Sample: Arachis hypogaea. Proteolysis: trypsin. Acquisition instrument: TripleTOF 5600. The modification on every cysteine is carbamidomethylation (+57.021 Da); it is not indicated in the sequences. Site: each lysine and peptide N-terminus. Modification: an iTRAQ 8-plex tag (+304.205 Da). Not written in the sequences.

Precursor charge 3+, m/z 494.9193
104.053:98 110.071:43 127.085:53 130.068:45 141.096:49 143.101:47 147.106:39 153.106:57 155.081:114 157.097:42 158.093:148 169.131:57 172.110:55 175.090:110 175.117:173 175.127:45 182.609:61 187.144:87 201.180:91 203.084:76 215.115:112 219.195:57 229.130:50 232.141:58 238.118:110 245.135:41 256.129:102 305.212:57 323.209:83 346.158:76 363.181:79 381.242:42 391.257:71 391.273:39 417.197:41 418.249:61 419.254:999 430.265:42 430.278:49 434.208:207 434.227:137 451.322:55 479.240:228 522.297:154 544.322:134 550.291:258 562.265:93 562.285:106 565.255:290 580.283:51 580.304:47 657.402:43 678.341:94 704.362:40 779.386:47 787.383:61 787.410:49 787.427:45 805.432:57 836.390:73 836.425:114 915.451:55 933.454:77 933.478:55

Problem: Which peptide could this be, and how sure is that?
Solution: {"NMPGTIMAMGR": "99%"}

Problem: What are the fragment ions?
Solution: 104.053 M immonium | 127.085 internal PG-28 | 155.081 internal PG | 158.093 y1-17 | 175.090 internal MA-28 | 175.117 y1 | 203.084 internal MA | 215.115 y2-17 | 232.141 y2 | 238.118 internal PGT-18 | 245.135 internal IM | 256.129 internal PGT | 305.212 tag ion | 346.158 y3-17 | 363.181 y3 | 391.257 a1 | 417.197 y4-17 | 419.254 b1 | 434.227 y4 | 522.297 a2 | 550.291 b2 | 565.255 y5 | 678.341 y6 | 704.362 b4 | 779.386 y7 | 787.410 b5-18 | 805.432 b5 | 836.425 y8 | 915.451 y9-18 | 933.454 y9

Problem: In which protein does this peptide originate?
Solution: dihydroxy-acid dehydratase (Ahy_A04g021271, A0A445DJW8), residues 174 to 184 (other genes whose proteins hold it: 1).